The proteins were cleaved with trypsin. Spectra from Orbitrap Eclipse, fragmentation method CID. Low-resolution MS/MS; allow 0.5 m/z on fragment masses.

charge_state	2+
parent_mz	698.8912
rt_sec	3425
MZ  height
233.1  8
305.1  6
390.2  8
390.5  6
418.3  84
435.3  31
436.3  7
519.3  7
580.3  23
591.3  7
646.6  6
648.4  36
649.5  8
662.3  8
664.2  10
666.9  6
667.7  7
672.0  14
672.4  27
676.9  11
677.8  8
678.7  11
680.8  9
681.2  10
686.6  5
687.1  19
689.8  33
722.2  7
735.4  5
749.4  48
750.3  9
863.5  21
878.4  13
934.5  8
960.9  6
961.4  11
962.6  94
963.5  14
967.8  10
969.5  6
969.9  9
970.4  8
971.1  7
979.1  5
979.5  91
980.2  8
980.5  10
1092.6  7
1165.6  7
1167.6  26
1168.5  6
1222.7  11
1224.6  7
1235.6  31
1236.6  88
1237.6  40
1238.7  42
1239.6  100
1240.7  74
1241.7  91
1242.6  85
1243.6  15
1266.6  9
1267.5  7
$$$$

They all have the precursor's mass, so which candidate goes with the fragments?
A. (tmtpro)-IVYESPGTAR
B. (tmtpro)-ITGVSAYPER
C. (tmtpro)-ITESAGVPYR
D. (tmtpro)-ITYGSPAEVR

Selected: C, (tmtpro)-ITESAGVPYR. How many b and y ions does each candidate match? 4 for A, 6 for B, 13 for C and 5 for D.

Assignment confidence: 99%
Fragment assignments:
390.2	a1
418.3	b1
435.3	y3
436.3	y3 13C
519.3	b2
591.3	y5
648.4	b3
649.5	b3 13C
662.3	y6
689.8	p-H2O++
735.4	b4
749.4	y7
750.3	y7 13C
863.5	b6
878.4	y8
934.5	a7
961.4	y9-H2O
962.6	b7
963.5	b7 13C
979.5	y9
1222.7	b9